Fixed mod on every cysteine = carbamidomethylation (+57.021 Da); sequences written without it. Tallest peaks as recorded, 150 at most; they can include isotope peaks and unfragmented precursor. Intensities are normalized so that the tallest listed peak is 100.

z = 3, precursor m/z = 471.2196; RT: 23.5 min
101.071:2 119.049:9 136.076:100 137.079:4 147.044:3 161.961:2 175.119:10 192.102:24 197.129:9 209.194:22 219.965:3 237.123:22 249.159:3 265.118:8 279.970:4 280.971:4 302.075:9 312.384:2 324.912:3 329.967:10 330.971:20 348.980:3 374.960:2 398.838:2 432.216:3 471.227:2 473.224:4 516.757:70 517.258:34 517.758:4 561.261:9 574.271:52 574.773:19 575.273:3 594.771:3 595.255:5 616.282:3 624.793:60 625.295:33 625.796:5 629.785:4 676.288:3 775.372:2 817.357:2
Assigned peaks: y1 +R = 175.12; y3 +QE = 432.22; y4 +E = 561.26; y5 +D = 676.29; y8^2 +TRV = 516.76; y9^2 +D = 574.27; y10^2 +T = 624.79; b2 +YT = 265.12; y10-NH3^2 = 616.28; a2 = 237.12; imm Q = 101.07; imm Y = 136.08; imm Y 13C = 137.08; y8^2 13C = 517.26; y8^2 13C2 = 517.76; y9^2 13C = 574.77; y9^2 13C2 = 575.27; y10^2 13C = 625.30; y10^2 13C2 = 625.80
Match: YTDTRVDEQER [99%]
Modifications: none; Theoretical neutral mass: 1410.6375 Da; Matched intensity: 74%; Bond coverage: 7 of 10; Measured neutral mass: 1410.637 Da; Order not fixed by the main ion series: T4-V6, Q9-E10

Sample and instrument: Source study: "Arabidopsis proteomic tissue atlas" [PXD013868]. Organism of origin: Arabidopsis thaliana. Recorded for this sample: strain: Columbia-0; genotype: wild type. Proteins were proteolysed with trypsin. For these measurements the instrument was Q Exactive HF and fragmentation was done by HCD.